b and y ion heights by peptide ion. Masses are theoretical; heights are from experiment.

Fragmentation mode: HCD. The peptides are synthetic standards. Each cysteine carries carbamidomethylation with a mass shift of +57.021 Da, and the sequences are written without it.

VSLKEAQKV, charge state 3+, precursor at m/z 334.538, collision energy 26
<pre>
451.769 Th / 100 "y8++"
702.414 Th / 51 "y6+"
351.711 Th / 39 "y6++"
574.320 Th / 38 "y5+"
246.181 Th / 26 "y2+"
408.253 Th / 23 "y7++"
445.277 Th / 16 "y4+"
442.764 Th / 10 "b8++"
187.108 Th / 8 "b2+"
118.086 Th / 7 "y1+"
374.240 Th / 5 "y3+"
815.499 Th / 1 "y7+"
</pre>

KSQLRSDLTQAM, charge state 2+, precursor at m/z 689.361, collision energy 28
<pre>
614.836 Th / 100 "b11++"
579.317 Th / 83 "b10++"
921.446 Th / 17 "y8+"
1029.569 Th / 17 "b9+"
1249.620 Th / 17 "y11+"
928.521 Th / 16 "b8+"
221.095 Th / 15 "y2+"
150.058 Th / 13 "y1+"
815.437 Th / 13 "b7+"
1157.627 Th / 12 "b10+"
515.288 Th / 9 "b9++"
349.154 Th / 7 "y3+"
450.202 Th / 6 "y4+"
1034.530 Th / 6 "y9+"
1162.589 Th / 5 "y10+"
408.222 Th / 4 "b7++"
563.286 Th / 3 "y5+"
613.378 Th / 3 "b5+"
1228.664 Th / 3 "b11+"
216.134 Th / 2 "b2+"
464.764 Th / 2 "b8++"
581.798 Th / 2 "y10++"
</pre>

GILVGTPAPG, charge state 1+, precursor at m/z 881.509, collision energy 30
<pre>
173.092 Th / 100 "y2+"
284.197 Th / 36 "b3+"
341.182 Th / 36 "y4+"
171.113 Th / 11 "b2+"
244.129 Th / 6 "y3+"
541.334 Th / 6 "b6+"
709.424 Th / 4 "b8+"
440.287 Th / 3 "b5+"
</pre>

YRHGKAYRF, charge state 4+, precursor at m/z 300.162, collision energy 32
<pre>
556.288 Th / 100 "y4+"
322.187 Th / 79 "y2+"
485.251 Th / 68 "y3+"
320.172 Th / 47 "b2+"
514.252 Th / 23 "b4+"
229.119 Th / 15 "b3++"
257.630 Th / 15 "b4++"
741.404 Th / 13 "y6+"
166.086 Th / 12 "y1+"
321.677 Th / 11 "b5++"
357.196 Th / 11 "b6++"
457.231 Th / 8 "b3+"
642.347 Th / 5 "b5+"
684.383 Th / 4 "y5+"
293.493 Th / 3 "y7+++"
439.735 Th / 3 "y7++"
</pre>

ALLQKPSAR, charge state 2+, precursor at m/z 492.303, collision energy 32
<pre>
430.241 Th / 100 "y4+"
558.336 Th / 63 "y5+"
686.394 Th / 62 "y6+"
185.128 Th / 48 "b2+"
799.478 Th / 43 "y7+"
400.243 Th / 40 "y7++"
456.785 Th / 17 "y8++"
298.213 Th / 14 "b3+"
175.119 Th / 7 "y1+"
343.701 Th / 7 "y6++"
279.672 Th / 4 "y5++"
426.271 Th / 4 "b4+"
333.188 Th / 3 "y3+"
</pre>

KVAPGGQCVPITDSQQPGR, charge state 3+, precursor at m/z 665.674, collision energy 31
<pre>
1098.554 Th / 100 "y10+"
888.417 Th / 62 "y8+"
897.461 Th / 36 "b9+"
549.781 Th / 28 "y10++"
798.393 Th / 28 "b8+"
329.193 Th / 24 "y3+"
672.342 Th / 24 "y6+"
299.208 Th / 20 "b3+"
787.369 Th / 20 "y7+"
399.700 Th / 16 "b8++"
638.362 Th / 12 "b7+"
1001.501 Th / 11 "y9+"
457.252 Th / 10 "y4+"
497.761 Th / 7 "b10++"
585.310 Th / 7 "y5+"
449.234 Th / 6 "b9++"
319.685 Th / 5 "b7++"
1107.598 Th / 5 "b11+"
396.261 Th / 4 "b4+"
175.119 Th / 3 "y1+"
510.303 Th / 3 "b6+"
848.907 Th / 3 "y16++"
229.130 Th / 2 "y4++"
232.140 Th / 2 "y2+"
800.381 Th / 2 "y15++"
1197.622 Th / 2 "y11+"
228.171 Th / 1 "b2+"
604.826 Th / 1 "b12++"
1323.673 Th / 1 "b13+"
</pre>

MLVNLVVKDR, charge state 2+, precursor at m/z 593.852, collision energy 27
<pre>
245.132 Th / 100 "b2+"
471.790 Th / 100 "y8++"
843.505 Th / 83 "y7+"
616.378 Th / 75 "y5+"
942.573 Th / 61 "y8+"
517.309 Th / 47 "y4+"
528.332 Th / 33 "y9++"
729.462 Th / 28 "y6+"
422.256 Th / 26 "y7++"
175.119 Th / 22 "y1+"
344.200 Th / 21 "b3+"
571.327 Th / 21 "b5+"
418.241 Th / 18 "y3+"
458.243 Th / 16 "b4+"
290.146 Th / 9 "y2+"
1012.586 Th / 9 "b9+"
670.396 Th / 8 "b6+"
1055.657 Th / 7 "y9+"
365.235 Th / 3 "y6++"
769.464 Th / 3 "b7+"
</pre>